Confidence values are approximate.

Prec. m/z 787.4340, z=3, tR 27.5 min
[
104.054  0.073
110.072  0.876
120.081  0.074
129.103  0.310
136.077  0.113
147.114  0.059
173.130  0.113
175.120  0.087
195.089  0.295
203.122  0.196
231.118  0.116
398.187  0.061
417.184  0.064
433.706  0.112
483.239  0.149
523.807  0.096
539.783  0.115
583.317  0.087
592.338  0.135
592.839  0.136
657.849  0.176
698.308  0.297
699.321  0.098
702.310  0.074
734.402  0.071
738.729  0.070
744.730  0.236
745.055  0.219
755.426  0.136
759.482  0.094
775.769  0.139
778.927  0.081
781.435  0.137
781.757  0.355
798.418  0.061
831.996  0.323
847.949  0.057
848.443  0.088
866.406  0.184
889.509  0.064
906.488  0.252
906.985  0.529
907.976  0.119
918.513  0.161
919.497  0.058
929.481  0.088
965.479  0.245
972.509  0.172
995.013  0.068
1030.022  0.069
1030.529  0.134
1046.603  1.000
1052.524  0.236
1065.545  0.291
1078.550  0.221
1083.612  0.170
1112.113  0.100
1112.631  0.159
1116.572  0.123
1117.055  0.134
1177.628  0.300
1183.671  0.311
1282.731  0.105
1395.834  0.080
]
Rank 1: HGSTTVDPAVLVHPAEVALYK(fo)K
Est. probability: 0.45
Other contenders: n/a
Precursor neutral mass: 2359.280 Da
Fragment matches:
[
104.054  0.073 n/a
110.072  0.876 immonium H
120.081  0.074 n/a
129.103  0.310 y1-H2O
136.077  0.113 immonium Y
147.114  0.059 y1
173.130  0.113 n/a
175.120  0.087 n/a
195.089  0.295 b2
203.122  0.196 n/a
231.118  0.116 n/a
398.187  0.061 b8^2
417.184  0.064 n/a
433.706  0.112 b9^2
483.239  0.149 b10^2
523.807  0.096 y9^2
539.783  0.115 b11^2
583.317  0.087 y10-H2O^2
592.338  0.135 y10^2
592.839  0.136 y10^2 isotope
657.849  0.176 b13^2
698.308  0.297 b7
699.321  0.098 n/a
702.310  0.074 n/a
734.402  0.071 n/a
738.729  0.070 n/a
744.730  0.236 n/a
745.055  0.219 n/a
755.426  0.136 n/a
759.482  0.094 n/a
775.769  0.139 n/a
778.927  0.081 n/a
781.435  0.137 prec-H2O^3
781.757  0.355 prec-NH3^3
798.418  0.061 n/a
831.996  0.323 y15^2
847.949  0.057 n/a
848.443  0.088 n/a
866.406  0.184 b9
889.509  0.064 y16^2
906.488  0.252 n/a
906.985  0.529 n/a
907.976  0.119 n/a
918.513  0.161 n/a
919.497  0.058 n/a
929.481  0.088 n/a
965.479  0.245 b10
972.509  0.172 n/a
995.013  0.068 n/a
1030.022  0.069 n/a
1030.529  0.134 n/a
1046.603  1.000 y9
1052.524  0.236 n/a
1065.545  0.291 n/a
1078.550  0.221 b11
1083.612  0.170 y20^2
1112.113  0.100 y21^2
1112.631  0.159 n/a
1116.572  0.123 n/a
1117.055  0.134 n/a
1177.628  0.300 b12
1183.671  0.311 y10
1282.731  0.105 y11
1395.834  0.080 y12
]

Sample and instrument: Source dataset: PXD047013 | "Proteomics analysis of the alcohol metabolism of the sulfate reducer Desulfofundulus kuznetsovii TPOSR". The biological source of the sample is Desulfofundulus sp. TPOSR. Conditions of this sample: strain: TPOSR (DSM 110707); genome: GCF_011393055.1; material: cells; treatment: lactate (20 mM) as electron donor; time: mid-exponential phase. The proteins were cleaved with trypsin. For these measurements the instrument was Orbitrap Exploris 480 and fragmentation was done by HCD.